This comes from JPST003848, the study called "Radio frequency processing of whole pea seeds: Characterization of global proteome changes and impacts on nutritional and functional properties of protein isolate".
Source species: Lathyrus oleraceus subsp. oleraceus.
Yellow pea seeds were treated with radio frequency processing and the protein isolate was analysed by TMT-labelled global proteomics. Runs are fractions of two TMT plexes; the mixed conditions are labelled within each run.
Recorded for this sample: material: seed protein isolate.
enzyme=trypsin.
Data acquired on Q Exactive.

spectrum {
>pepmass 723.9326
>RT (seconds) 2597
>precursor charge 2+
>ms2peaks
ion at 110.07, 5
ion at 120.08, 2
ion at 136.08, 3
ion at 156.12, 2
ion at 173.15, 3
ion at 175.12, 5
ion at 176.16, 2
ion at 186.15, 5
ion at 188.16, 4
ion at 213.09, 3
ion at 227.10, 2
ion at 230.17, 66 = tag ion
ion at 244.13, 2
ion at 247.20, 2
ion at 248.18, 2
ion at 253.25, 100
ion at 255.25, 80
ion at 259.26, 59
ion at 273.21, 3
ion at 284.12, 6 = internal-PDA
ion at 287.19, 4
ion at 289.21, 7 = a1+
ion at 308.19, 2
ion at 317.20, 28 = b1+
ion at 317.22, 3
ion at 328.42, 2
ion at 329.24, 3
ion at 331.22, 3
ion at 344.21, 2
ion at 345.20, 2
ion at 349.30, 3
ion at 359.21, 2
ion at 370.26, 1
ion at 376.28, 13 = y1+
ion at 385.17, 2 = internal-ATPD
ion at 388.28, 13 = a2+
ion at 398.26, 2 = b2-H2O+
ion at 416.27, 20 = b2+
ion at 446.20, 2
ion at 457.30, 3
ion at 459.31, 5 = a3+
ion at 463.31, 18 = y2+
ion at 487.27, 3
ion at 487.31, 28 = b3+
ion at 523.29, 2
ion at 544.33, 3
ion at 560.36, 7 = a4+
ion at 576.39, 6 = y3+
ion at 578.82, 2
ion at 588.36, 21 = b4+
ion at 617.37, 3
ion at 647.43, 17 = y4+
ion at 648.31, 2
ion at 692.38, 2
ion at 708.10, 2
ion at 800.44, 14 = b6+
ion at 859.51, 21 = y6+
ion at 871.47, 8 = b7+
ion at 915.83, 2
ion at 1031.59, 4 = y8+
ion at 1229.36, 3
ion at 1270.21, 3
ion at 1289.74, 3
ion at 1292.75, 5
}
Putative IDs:
#1 [+229.1629]-SVATPDAISK[+229.1629] [0.99]
Calculated mass: 1445.8495 Da | Explained intensity: 47% | Species: Pisum sativum